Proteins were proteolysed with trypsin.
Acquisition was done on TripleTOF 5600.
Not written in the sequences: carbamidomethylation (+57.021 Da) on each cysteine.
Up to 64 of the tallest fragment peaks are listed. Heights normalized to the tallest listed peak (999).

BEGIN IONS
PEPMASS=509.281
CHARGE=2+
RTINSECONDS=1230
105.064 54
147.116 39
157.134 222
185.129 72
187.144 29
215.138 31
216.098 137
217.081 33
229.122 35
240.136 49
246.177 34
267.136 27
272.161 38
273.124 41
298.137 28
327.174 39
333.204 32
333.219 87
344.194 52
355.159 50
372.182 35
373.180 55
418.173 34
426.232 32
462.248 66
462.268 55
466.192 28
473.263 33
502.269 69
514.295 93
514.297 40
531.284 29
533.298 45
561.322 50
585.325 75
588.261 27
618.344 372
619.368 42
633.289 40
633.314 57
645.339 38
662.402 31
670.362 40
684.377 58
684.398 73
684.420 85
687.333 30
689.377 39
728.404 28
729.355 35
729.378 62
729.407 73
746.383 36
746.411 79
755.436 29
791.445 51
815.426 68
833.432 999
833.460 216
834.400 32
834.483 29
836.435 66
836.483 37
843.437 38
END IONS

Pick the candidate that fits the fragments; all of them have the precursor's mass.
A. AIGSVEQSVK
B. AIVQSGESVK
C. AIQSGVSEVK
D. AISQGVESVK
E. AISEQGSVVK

D: AISQGVESVK. How many b and y ions match? 5 for A, 5 for B, 6 for C, 9 for D and 5 for E.

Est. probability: 99%
Peak identities: 246.18 = y2; 333.22 = y3; 462.25 = y4; 561.32 = y5; 618.34 = y6; 746.41 = y7; 833.43 = y8; 185.13 = b2; 272.16 = b3; 728.40 = y7-H2O; 729.38 = y7-NH3; 815.43 = y8-H2O; 157.13 = a2; 216.10 = internal-SQ; 217.08 = internal-ES